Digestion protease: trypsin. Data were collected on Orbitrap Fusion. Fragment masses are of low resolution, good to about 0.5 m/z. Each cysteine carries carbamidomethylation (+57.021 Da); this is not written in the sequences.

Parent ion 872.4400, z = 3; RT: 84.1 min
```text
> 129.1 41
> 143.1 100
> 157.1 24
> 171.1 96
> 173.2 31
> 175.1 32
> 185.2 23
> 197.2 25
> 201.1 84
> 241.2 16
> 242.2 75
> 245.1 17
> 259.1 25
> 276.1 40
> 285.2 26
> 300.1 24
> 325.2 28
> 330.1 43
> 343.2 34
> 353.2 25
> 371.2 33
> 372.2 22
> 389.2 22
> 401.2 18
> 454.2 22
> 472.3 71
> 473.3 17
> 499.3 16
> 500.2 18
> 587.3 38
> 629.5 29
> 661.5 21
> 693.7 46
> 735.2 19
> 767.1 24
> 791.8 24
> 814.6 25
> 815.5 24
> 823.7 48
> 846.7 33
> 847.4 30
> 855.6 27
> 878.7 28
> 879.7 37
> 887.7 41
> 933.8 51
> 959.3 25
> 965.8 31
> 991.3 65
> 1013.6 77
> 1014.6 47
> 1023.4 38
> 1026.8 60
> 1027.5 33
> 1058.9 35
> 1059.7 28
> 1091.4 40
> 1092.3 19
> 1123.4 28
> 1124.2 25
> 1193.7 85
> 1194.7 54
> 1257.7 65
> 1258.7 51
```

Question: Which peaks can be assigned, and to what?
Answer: 175.1 [y1+ +R] | 472.3 [y4+ +LLA] | 587.3 [y5+ +D] | 815.5 [y7+ +LD] | 1013.6 [y9+ +PT] | 1257.7 [y11+ +PM[+15.9949]] | 629.5 [y11++] | 693.7 [y12++ +K] | 767.1 [y13++ +M[+15.9949]] | 823.7 [y14++ +L] | 887.7 [y15++ +Q] | 965.8 [y17++ +GV] | 1023.4 [y18++ +D] | 1058.9 [y19++ +A] | 1123.4 [y20++ +E] | 171.1 [b2+ +GL] | 242.2 [b3+ +A] | 371.2 [b4+ +E] | 500.2 [b5+ +E] | 157.1 [y1-H2O+] | 814.6 [y14-H2O++] | 353.2 [b4-H2O+] | 143.1 [a2+] | 473.3 [y4+ M+1] | 1014.6 [y9+ M+1] | 1258.7 [y11+ M+1]

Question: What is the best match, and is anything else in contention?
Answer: GLAEEADGVQLM[+15.9949]KPM[+15.9949]PTLDDLLAR (99%)